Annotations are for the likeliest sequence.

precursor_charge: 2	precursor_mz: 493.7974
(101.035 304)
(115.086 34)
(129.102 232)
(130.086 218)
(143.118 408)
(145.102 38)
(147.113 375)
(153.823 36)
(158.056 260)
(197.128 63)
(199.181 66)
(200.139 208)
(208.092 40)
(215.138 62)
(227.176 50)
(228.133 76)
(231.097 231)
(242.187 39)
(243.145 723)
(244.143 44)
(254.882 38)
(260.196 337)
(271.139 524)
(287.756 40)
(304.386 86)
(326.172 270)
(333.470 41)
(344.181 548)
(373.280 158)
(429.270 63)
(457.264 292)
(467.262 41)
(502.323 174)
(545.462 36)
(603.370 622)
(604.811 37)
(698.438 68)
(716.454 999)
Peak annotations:
| m/z | ion |
|---|---|
| 101.035 | b1 |
| 129.102 | y1-H2O |
| 130.086 | y1-NH3 |
| 147.113 | y1 |
| 158.056 | b2 |
| 197.128 | int. LT-H2O |
| 199.181 | int. IL-CO |
| 215.138 | int. LT |
| 227.176 | int. IL |
| 231.097 | int. TE |
| 242.187 | y2-H2O |
| 243.145 | a3 |
| 260.196 | y2 |
| 271.139 | b3 |
| 326.172 | int. LTE-H2O |
| 344.181 | int. LTE |
| 373.280 | y3 |
| 457.264 | int. ILTE |
| 467.262 | b5-H2O |
| 502.323 | y4 |
| 603.370 | y5 |
| 698.438 | y6-H2O |
| 716.454 | y6 |
Peptide candidates:
1. [Carbamyl]-GGILTELLK 85%
2. none of these 15%
Modifications: carbamylation on the N-terminus
Calculated mass: 985.5808 Da
Bond coverage: 8 of 8
Neutral mass: 985.580 Da
Residues whose order the peaks leave open: none

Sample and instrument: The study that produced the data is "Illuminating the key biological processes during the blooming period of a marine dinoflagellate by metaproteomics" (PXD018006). Material from Prorocentrum donghaiense was analysed. Metaproteomic comparison of field-collected cells of the bloom-forming marine dinoflagellate Prorocentrum donghaiense at non-bloom, mid-bloom and late-bloom stages, asking how high biomass growth is sustained under low CO2 and inorganic nutrients. The deposited runs appear to be high-pH fractions of peptide samples. Recorded for this sample: material: cells (field phytoplankton); setting: coastal sea, dinoflagellate bloom area; extract: tryptic peptides, high-pH reversed-phase fraction. The digest was prepared with trypsin. Data were collected with HCD fragmentation on Q Exactive HF.